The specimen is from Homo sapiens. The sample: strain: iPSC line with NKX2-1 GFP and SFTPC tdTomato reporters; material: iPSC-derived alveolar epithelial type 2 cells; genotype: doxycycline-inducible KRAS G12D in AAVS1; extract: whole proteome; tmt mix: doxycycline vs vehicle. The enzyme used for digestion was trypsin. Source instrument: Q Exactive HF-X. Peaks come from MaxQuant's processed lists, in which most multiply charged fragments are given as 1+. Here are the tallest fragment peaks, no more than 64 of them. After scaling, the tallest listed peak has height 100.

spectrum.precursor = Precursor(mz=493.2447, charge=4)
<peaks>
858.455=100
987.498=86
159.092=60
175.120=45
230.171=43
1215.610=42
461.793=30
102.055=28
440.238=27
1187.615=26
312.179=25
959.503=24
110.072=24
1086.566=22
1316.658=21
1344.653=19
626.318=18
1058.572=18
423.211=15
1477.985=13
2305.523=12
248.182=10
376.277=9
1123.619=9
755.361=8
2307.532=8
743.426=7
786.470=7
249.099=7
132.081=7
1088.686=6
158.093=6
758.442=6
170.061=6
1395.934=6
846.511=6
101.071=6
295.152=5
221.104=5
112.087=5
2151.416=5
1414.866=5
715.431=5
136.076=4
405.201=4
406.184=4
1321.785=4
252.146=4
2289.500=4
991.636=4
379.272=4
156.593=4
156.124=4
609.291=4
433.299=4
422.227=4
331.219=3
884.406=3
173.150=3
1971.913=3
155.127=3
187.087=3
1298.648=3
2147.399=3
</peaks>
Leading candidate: (+229.16)-RK(+100.02)EDEVEEWQHR (confidence 90%)
Modified residues: a TMT 6/10/11-plex tag on the N-terminus and succinylation on K2 | Molecular formula: C81[13C]4H129N24[15N]O29 | Precursor mass error: +0.2 ppm | Intensity explained: 76% | Species: Homo sapiens | Measured neutral mass: 1968.950 Da
Ion assignments:
| m/z | ion |
|---|---|
| 175.12 | y1 |
| 312.18 | y2 |
| 156.59 | y2^2 |
| 440.24 | y3 |
| 626.32 | y4 |
| 755.36 | y5 |
| 884.41 | y6 |
| 743.43 | b3 |
| 858.46 | b4 |
| 987.50 | b5 |
| 1086.57 | b6 |
| 1215.61 | b7 |
| 1344.65 | b8 |
| 158.09 | y1-NH3 |
| 295.15 | y2-NH3 |
| 422.23 | y3-H2O |
| 423.21 | y3-NH3 |
| 609.29 | y4-NH3 |
| 715.43 | a3 |
| 959.50 | a5 |
| 1058.57 | a6 |
| 1187.62 | a7 |
| 1316.66 | a8 |
| 101.07 | Imm-Q |
| 102.06 | Imm-E |
| 110.07 | Imm-H |
| 112.09 | Imm-R-NH3 |
| 159.09 | Imm-W |
| 230.17 | tag ion |